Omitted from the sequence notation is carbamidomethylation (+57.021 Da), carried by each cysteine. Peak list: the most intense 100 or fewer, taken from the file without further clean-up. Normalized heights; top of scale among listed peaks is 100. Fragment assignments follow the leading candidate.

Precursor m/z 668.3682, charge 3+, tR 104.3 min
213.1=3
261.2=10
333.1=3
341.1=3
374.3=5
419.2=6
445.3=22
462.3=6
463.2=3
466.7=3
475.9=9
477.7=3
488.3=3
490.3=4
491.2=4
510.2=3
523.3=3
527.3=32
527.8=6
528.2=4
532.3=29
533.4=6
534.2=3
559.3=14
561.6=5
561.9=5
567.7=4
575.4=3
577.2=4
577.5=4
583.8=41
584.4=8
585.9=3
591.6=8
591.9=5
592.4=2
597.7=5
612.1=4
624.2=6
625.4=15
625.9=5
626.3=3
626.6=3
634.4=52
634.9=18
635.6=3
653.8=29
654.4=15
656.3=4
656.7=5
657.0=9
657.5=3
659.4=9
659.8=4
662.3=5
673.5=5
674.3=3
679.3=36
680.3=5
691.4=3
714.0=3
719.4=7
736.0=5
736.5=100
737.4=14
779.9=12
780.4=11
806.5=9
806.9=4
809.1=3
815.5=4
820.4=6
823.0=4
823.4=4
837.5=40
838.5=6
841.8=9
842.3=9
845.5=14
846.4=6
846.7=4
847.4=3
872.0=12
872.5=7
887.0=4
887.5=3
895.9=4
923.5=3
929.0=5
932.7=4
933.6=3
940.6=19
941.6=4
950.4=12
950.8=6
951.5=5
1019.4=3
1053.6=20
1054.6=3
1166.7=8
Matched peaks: 261.2: y2 +NK, 374.3: y3 +L, 445.3: y4 +A, 679.3: y6 +FS, 736.5: y7 +G, 837.5: y8 +T, 475.9: y9++ +L, 213.1: b2 +VI, 488.3: b4 +QM[Oxidation], 559.3: b5 +A, 940.6: b9, 1053.6: b10 +I, 527.3: b10++, 1166.7: b11 +L, 583.8: b11++, 634.4: b12++ +T, 779.9: b15++ +GFS, 872.0: b17++ +AL, 719.4: y7-NH3, 657.0: y13-H2O++, 625.4: b12-H2O++, 653.8: b13-H2O++, 806.5: b16-H2O++, 532.3: y5 or y10++, 680.3: y6 iso1, 737.4: y7 iso1, 838.5: y8 iso1, 941.6: b9 iso1, 1054.6: b10 iso1
Plausible peptides:
  VIQM[Oxidation]ANGPIILTGFSALNK	firm, 99%
PTMs: oxidation on M4; Molecular formula: C90H151N23O26S; Theoretical neutral mass: 2002.0921 Da; Precursor error: -4.7 ppm; Explained intensity: 61%; From protein: Acetyl-CoA carboxylase (AB1Y20_014521, A0AB34IBJ9); Location: 1712-1730; Species: Prymnesium parvum; Observed mass: 2002.083 Da

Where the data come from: Source species: Prymnesium parvum. Sample details: strain: 12B1; material: lyophilized cell pellet; extract: tryptic peptides (urea/SDS lysate). The digesting enzyme was trypsin. Instrument used: Orbitrap Fusion. Fragmentation used: CID. Fragments were measured at unit resolution, so match them within 0.5 m/z.